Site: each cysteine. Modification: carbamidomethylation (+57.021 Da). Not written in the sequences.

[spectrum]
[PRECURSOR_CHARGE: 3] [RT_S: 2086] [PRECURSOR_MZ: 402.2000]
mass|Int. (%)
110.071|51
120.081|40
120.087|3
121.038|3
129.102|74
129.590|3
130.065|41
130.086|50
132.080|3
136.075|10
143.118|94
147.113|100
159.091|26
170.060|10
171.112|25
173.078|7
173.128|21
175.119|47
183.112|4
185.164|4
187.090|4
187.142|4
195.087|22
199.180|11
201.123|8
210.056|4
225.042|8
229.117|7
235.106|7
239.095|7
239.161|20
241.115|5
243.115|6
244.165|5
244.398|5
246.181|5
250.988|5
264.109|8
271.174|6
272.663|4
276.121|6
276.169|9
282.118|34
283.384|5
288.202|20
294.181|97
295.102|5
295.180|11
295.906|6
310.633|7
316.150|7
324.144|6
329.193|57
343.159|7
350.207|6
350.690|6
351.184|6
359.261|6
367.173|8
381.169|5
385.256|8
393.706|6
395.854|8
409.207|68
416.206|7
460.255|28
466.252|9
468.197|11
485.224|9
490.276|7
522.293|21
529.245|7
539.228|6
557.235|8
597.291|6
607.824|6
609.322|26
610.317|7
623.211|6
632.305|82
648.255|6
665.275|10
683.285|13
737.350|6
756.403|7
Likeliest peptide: SGHWQSIDFK (90%)
PTMs: none; Error: +9.0 ppm; Cleavages seen: 7 of 9; Protein match: Growth/differentiation factor 11 (GDF11, O95390); Protein's organism: Homo sapiens; Order taken from the database: S1-H3
Marked peaks: 147.113 y1, 294.181 y2, 129.102 y1-18, 409.207 y3, 110.071 H immonium, 130.086 y1-17, 120.081 F immonium, 282.118 b3, 609.322 y5, 159.091 W immonium, 522.293 y4, 683.285 b6, 468.197 b4, 665.275 b6-18, 276.169 y2-18, 264.109 b3-18, 316.150 int. SID, 381.169 int. GHW

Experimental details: The sample was prepared from Homo sapiens. The proteins were cleaved with trypsin. Fragmentation was done with HCD.